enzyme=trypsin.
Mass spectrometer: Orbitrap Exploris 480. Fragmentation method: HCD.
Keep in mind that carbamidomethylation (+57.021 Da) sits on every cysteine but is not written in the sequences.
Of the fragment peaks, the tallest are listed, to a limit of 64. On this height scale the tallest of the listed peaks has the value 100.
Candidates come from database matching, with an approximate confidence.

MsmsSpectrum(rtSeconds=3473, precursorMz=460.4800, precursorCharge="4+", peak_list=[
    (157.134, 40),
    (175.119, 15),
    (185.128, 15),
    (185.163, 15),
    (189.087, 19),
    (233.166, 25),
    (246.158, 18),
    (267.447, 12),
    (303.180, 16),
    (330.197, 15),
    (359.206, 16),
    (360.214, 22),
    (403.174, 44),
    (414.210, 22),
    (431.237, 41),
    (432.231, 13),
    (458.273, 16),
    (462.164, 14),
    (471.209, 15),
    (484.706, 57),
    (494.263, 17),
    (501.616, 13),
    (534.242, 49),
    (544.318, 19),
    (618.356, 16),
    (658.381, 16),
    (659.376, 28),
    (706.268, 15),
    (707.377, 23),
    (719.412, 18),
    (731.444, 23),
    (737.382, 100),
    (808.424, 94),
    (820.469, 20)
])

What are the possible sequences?
ANHDMHVYVVELQQR - 99%

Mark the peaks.
484.71 (b8(2+)) | 534.24 (b9(2+)) | 403.17 (b7(2+)) | 431.24 (y3) | 414.21 (y3-NH3) | 544.32 (y4) | 303.18 (y2) | 706.27 (b6) | 175.12 (y1)

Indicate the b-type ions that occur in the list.
b6, b7, b8 and b9.